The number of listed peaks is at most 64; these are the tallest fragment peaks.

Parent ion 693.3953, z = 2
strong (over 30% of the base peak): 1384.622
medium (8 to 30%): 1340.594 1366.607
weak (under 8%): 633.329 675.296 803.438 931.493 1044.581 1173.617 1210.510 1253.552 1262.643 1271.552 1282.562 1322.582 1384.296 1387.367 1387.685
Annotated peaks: y7 (633.329), y9 (803.438), y10 (931.493), y11 (1044.581), y12 (1173.617)
Peptide candidates:
  VIELQGIAGTSAAR (prob. 90%)
Molecular formula: C59H104N18O20
Precursor error: +6.2 ppm
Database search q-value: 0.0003
Protein's organism: Escherichia coli

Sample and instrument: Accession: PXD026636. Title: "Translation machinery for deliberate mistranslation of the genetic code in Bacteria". The biological source of the sample is Escherichia coli. The study examines whether an unusual prolyl-tRNA synthetase isoform (ProRSx) and its tRNA (tRNAProA), found mainly in plant-pathogenic Streptomyces, let cells read GCU alanine codons as proline. A GFP-mCherry reporter protein was purified from Escherichia coli and analysed by mass spectrometry to detect Ala→Pro substitutions. Conditions of this sample: material: affinity-purified GFP-mCherry reporter protein; extract: trypsin and chymotrypsin digest. The enzyme used for digestion was trypsin. What were the spectra measured on? timsTOF Pro.